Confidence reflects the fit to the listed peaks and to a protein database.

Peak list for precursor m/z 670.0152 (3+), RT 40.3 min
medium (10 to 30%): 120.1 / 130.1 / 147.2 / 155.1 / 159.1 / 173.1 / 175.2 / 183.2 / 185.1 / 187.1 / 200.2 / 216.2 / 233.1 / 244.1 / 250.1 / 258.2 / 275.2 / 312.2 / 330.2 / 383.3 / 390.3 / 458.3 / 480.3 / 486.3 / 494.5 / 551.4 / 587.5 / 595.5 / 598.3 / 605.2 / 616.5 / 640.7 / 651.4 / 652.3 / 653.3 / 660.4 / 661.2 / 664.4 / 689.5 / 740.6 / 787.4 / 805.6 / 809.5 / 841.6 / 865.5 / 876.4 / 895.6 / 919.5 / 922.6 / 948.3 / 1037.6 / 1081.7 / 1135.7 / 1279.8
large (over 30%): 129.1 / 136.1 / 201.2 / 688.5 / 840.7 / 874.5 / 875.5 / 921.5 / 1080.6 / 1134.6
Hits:
1. LSQAESLAQSQANEYLKK: high
Error: -1.7 ppm | Explained intensity: 38% | Cleavages seen: 12 of 17 | Protein's organism: Exaiptasia diaphana | Observed mass: 2007.024 Da | Order not fixed by the main ion series: A4-E5, S10-Q11, A12-E14, Y15-L16
Ion assignments: y1-H2O+ 129.1 | immonium Y 136.1 | y1+ 147.2 | a2+ 173.1 | b2-H2O+ 183.2 | b2+ 201.2 | y2-NH3+ 258.2 | y2+ 275.2 | b3-NH3+ 312.2 | b4-NH3+ 383.3 | y4+ 551.4 | b6-H2O+ 598.3 | y10++ 605.2 | b6+ 616.5 | y11++ 640.7 | precursor-H2O+++ 664.4 | y13++ 740.6 | y15++ 840.7 | y7+ 865.5 | y17++ 948.3 | y9+ 1080.6 | y9+ M+1 1081.7 | y11+ 1279.8

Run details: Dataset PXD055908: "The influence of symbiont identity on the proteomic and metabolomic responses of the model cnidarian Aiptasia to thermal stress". The sample analysed here came from Exaiptasia diaphana. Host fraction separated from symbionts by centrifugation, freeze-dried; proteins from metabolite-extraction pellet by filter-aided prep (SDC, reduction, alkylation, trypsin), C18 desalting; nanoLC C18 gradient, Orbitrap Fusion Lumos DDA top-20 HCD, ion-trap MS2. The sample: material: host tissue fraction (symbionts removed). Enzyme: trypsin. MS instrument: Orbitrap Fusion Lumos | fragmentation: HCD. MS2 resolution: low (0.5 m/z tolerance).